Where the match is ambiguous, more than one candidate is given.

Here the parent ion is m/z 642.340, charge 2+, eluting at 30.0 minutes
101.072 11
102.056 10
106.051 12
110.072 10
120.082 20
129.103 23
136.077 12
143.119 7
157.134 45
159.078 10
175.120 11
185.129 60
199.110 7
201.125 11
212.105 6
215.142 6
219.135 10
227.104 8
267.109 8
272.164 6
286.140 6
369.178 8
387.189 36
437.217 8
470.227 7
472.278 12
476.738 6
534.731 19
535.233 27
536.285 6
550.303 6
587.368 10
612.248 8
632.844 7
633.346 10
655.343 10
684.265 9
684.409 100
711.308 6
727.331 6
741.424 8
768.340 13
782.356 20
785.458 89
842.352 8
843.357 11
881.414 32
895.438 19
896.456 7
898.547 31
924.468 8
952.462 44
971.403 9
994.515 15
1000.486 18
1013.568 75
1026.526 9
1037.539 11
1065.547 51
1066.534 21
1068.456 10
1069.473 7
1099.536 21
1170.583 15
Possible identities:
* IAVDMVHEGLIS	0.99
Theoretical neutral mass: 1282.6591 Da
Backbone bonds with an ion: 8 of 11
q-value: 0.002
Protein match: Pyruvate, phosphate dikinase (SAMN02745219_00017, A0A1M6A5N3)
Location: 349-360
Observed mass: 1282.665 Da
Termini: one end was not made by the enzyme
Assigned peaks: immonium E (102.056); y1 (106.051); immonium H (110.072); a2 (157.134); b2 (185.129); y2-18 (201.125); y2 (219.135); internal AVD (286.140); internal HEGL (437.217); b9^2+ (476.738); y6 (655.343); b8 (895.438); a9 (924.468); b9 (952.462); y9 (1000.486); b10 (1065.547); y11 (1170.583)

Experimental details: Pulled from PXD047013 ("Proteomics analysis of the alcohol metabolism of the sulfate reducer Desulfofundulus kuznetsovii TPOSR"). The sample is from Desulfofundulus sp. TPOSR. Recorded for this sample: strain: TPOSR (DSM 110707); genome: GCF_011393055.1; material: cells; treatment: methanol (20 mM) as electron donor; time: mid-exponential phase. Digested with trypsin. Precursors were fragmented using HCD; instrument: Orbitrap Exploris 480.